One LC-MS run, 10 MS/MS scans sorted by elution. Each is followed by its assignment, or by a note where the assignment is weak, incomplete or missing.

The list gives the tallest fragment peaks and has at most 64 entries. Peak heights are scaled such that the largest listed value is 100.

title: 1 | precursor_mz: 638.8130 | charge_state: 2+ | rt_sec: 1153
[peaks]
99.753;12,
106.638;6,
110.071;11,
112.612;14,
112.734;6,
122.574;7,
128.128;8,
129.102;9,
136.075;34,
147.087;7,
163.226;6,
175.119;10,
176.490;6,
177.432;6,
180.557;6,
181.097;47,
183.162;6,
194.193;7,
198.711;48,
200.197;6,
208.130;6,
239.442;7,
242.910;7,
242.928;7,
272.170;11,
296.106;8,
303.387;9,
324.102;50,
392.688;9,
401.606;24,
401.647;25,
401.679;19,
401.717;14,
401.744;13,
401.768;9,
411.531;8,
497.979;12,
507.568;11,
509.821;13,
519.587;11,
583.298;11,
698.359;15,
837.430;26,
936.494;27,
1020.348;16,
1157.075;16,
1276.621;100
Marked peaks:
175.119,y1 +R
272.170,y2 +P
324.102,b2 +YC[+57.0215]
837.430,y7-NH3
936.494,y8-NH3
296.106,a2
1276.621,parent
110.071,Imm-H
136.075,Imm-Y
Matches: {"YC[+57.0215]VSHTTRPR": "90%"}
Calculated mass: 1275.6142 Da; Mass error: -2.2 ppm; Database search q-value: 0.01

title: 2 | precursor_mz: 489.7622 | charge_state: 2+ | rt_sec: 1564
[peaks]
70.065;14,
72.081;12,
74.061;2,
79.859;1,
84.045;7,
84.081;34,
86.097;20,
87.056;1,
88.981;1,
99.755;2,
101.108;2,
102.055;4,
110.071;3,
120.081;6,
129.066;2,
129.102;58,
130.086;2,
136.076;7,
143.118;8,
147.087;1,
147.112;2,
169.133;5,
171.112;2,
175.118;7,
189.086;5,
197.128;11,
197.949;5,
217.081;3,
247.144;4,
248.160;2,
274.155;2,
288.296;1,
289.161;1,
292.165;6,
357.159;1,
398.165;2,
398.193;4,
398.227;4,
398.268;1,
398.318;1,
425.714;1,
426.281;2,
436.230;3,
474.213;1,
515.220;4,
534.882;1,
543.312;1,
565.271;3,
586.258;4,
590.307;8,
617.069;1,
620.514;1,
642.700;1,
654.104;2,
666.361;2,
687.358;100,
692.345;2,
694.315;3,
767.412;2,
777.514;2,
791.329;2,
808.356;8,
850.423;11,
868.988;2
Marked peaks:
175.118,y1 +R
590.307,y5
687.358,y6 +P
850.423,y7 +Y
425.714,y7(2+)
292.165,b2 +KY
474.213,y4-NH3
274.155,b2-H2O
101.108,a1
169.133,PV-CO internal
197.128,PV internal
357.159,PVC[+57.0215] internal
70.065,Imm-P
72.081,Imm-V
84.081,Imm-K-NH3
136.076,Imm-Y
Matches: {"KYPVC[+57.0215]VGR": "95%"}
Calculated mass: 977.5117 Da; Mass error: -1.9 ppm; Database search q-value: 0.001

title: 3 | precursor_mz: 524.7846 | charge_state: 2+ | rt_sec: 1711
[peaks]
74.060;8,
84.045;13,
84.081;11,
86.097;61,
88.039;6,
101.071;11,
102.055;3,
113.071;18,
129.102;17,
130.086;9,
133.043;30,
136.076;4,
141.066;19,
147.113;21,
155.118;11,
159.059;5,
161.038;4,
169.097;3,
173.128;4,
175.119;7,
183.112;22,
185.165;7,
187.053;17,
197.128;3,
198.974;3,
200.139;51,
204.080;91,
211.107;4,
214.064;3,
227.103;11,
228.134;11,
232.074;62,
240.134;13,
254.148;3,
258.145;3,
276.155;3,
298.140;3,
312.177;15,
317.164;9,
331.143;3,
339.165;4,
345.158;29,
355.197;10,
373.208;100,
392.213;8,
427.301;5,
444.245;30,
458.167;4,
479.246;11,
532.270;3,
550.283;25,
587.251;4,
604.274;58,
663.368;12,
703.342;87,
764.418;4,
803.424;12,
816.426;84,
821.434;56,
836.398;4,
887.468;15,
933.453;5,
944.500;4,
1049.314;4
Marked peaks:
147.113,y1 +K
392.213,y4 +SGT
479.246,y5 +S
550.283,y6 +A
663.368,y7 +I
764.418,y8 +T
821.434,y9 +G
228.134,b2 +NL
129.102,y1-H2O
130.086,y1-NH3
532.270,y6-H2O
803.424,y9-H2O
211.107,b2-NH3
200.139,a2
74.060,Imm-T
84.081,Imm-K-NH3
86.097,Imm-L/I
Matches: {"NLGTIASSGTK": "99%"}
Calculated mass: 1047.5560 Da; Mass error: -1.3 ppm; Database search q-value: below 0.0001
Likely also present: C[+57.0215]AIVC[+57.0215]APEK, 2+, precursor 524.25. Ions: b2 232.074, y2 276.155, b3 345.158, y3 373.208, y4 444.245, y5 604.274, y6 703.342, y7 816.426, y8 887.468

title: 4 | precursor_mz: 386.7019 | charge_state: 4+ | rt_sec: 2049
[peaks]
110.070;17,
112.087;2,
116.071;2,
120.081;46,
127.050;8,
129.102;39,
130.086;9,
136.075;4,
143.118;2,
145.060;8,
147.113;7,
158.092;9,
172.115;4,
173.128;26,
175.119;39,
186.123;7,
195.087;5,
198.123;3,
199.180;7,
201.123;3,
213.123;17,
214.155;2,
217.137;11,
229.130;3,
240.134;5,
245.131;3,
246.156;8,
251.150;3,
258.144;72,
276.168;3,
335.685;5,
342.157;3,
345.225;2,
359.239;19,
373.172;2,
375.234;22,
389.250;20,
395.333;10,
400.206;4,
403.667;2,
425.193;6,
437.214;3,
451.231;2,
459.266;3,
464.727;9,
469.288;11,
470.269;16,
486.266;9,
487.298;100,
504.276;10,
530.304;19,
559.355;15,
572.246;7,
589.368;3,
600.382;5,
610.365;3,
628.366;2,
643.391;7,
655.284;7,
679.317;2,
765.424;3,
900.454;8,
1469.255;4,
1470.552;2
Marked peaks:
147.113,y1 +K
201.123,b2 +SL
258.144,b5(2+) +KGE
628.366,b6 +L
765.424,b7 +H
129.102,y1-H2O
130.086,y1-NH3
373.172,y3-NH3
173.128,a2
437.214,GELH internal
110.070,Imm-H
120.081,Imm-F
Matches: {"SLKGELHQNFNEK": "99%"}
Calculated mass: 1542.7791 Da; Mass error: -0.4 ppm; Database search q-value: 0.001

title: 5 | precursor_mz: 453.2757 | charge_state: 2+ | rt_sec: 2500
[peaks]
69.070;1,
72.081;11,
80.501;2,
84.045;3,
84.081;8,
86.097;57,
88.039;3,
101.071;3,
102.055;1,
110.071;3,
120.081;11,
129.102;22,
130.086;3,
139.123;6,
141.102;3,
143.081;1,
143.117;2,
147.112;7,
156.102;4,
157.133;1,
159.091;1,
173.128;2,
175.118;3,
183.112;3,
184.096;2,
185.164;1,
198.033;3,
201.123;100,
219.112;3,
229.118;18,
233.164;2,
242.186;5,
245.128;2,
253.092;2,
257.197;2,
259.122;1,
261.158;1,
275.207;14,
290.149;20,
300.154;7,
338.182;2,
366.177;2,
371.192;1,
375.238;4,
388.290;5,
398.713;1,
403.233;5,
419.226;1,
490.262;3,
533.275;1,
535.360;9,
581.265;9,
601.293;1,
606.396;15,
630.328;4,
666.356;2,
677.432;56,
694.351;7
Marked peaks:
147.112,y1 +K
275.207,y2 +K
388.290,y3 +I
535.360,y4 +F
606.396,y5 +A
677.432,y6 +A
229.118,b2 +DI
300.154,b3 +A
371.192,b4 +A
129.102,y1-H2O
130.086,y1-NH3
257.197,y2-H2O
88.039,a1
201.123,a2
143.081,AA internal
219.112,AF internal
233.164,FI-CO internal
242.186,IK internal
261.158,FI internal
290.149,AAF internal
403.233,IAAF internal
84.081,Imm-K-NH3
86.097,Imm-L/I
120.081,Imm-F
Matches: {"DIAAFIKK": "99%"}
Calculated mass: 904.5382 Da; Mass error: -1.5 ppm; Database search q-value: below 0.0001

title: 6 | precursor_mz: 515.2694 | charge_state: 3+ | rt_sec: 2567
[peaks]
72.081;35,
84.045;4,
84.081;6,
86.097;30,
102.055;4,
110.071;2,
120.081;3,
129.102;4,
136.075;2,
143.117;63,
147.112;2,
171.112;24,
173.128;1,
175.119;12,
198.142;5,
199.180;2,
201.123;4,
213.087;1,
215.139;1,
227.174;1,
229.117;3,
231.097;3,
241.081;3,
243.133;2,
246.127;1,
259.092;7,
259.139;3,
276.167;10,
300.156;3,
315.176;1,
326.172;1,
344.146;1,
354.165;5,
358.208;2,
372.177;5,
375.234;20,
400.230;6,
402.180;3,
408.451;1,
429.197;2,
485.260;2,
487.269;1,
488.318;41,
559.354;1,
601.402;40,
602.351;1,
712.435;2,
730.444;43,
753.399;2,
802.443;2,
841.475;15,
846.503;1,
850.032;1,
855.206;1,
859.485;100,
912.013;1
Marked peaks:
147.112,y1 +K
602.351,y6
229.117,b2 +VE
344.146,b3 +D
129.102,y1-H2O
201.123,a2
72.081,Imm-V
84.045,Imm-E-H2O
84.081,Imm-K-NH3
86.097,Imm-L/I
102.055,Imm-E
Matches: {"VEDISAQAQIAAAEK": "55%"}
Likely also present: AVEEILVTR, 2+, precursor 515.30. Ions: b2 171.112, y1 175.119, y2 276.167, b3 300.156, y3 375.234, b4 429.197, y4 488.318, y5 601.402, y6 730.444, y7 859.485

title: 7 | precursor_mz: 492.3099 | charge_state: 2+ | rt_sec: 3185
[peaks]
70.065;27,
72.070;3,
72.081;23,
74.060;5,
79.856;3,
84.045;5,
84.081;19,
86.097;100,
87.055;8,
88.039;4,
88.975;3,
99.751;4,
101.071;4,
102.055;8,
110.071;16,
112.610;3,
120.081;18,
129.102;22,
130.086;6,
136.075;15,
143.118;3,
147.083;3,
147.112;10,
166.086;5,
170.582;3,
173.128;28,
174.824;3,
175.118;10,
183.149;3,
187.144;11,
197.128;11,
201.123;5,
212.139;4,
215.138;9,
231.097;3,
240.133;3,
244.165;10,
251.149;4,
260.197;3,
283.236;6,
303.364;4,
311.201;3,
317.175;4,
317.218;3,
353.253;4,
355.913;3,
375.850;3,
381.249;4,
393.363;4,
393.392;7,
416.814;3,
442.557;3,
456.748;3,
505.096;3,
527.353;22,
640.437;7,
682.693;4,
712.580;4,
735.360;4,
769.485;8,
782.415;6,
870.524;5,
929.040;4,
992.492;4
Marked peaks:
147.112,y1 +K
260.197,y2 +I
317.218,y3 +G
527.353,y5 +PL
640.437,y6 +L
769.485,y7 +E
870.524,y8 +T
215.138,b2 +LT
129.102,y1-H2O
130.086,y1-NH3
197.128,b2-H2O
187.144,a2
231.097,TE internal
381.249,LPLG internal
70.065,Imm-P
74.060,Imm-T
84.045,Imm-E-H2O
84.081,Imm-K-NH3
86.097,Imm-L/I
102.055,Imm-E
Matches: {"LTELPLGIK": "99%"}
Calculated mass: 982.6063 Da; Mass error: -1.1 ppm; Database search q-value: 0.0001

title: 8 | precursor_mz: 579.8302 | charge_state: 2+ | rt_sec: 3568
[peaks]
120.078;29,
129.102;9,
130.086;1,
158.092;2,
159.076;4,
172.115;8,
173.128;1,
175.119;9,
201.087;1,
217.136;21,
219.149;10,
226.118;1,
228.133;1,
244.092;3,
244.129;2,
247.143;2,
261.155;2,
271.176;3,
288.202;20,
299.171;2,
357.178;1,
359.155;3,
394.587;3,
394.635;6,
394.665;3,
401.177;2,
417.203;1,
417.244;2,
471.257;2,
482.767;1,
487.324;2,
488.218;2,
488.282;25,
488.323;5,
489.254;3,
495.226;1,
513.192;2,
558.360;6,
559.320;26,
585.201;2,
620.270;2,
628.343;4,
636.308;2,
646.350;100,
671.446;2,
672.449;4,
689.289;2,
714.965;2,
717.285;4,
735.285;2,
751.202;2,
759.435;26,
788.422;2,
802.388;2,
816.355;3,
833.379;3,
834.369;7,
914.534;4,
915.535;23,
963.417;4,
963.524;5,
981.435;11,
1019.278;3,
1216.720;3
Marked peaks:
487.324,y4
558.360,y5 +A
671.446,y6 +L
914.534,y8 +DQ
488.218,b4
129.102,y1-H2O
130.086,y1-NH3
217.136,a2
Matches: {"MLDQLALNLK": "90%"}
Calculated mass: 1157.6478 Da; Mass error: -1.7 ppm; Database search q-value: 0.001

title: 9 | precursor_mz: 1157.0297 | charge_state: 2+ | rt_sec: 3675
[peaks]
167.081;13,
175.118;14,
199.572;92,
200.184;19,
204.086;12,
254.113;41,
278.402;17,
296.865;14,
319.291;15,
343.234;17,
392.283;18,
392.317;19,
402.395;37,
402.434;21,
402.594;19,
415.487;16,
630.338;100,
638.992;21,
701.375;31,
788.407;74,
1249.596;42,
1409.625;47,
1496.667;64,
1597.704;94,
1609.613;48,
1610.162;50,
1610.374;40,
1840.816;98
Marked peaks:
175.118,y1 +R
630.338,y5
701.375,y6 +A
788.407,y7 +S
1249.596,y11
1409.625,y12 +C[+57.0215]
1496.667,y13 +S
1597.704,y14 +T
Matches: {"SLPSSPFTSC[+57.0215]TC[+57.0215]SLSAPMQVR": "90%"}
Calculated mass: 2312.0599 Da; Mass error: -6.5 ppm; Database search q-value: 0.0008

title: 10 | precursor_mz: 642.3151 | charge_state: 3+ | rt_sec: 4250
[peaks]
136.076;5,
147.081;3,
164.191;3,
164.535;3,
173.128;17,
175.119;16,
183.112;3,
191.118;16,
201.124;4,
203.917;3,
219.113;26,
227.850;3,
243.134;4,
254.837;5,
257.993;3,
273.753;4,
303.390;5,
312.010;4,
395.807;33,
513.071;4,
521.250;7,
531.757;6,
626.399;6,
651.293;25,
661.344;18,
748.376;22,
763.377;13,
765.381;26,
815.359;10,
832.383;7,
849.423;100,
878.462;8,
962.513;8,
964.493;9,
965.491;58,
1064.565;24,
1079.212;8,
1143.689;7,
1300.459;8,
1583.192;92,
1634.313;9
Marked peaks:
175.119,y1 +R
661.344,y6
748.376,y7 +S
849.423,y8 +T
962.513,y9 +I
201.124,b2 +TV
832.383,b7
183.112,b2-H2O
815.359,b7-NH3
173.128,a2
Matches: {"TVEM[+15.9949]LQNMITSGMNIAR": "90%"}
Calculated mass: 1923.9216 Da; Mass error: +1.0 ppm; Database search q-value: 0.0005

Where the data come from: In terms of species, the sample is from Schistosoma mansoni. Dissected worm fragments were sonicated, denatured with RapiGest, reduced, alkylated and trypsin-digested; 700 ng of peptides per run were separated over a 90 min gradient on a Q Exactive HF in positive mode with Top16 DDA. The sample: material: esophageal fragment of adult worm; time: adult, 45 days after mouse infection. Digestion of the proteins employed trypsin. Spectrometer: Q Exactive HF.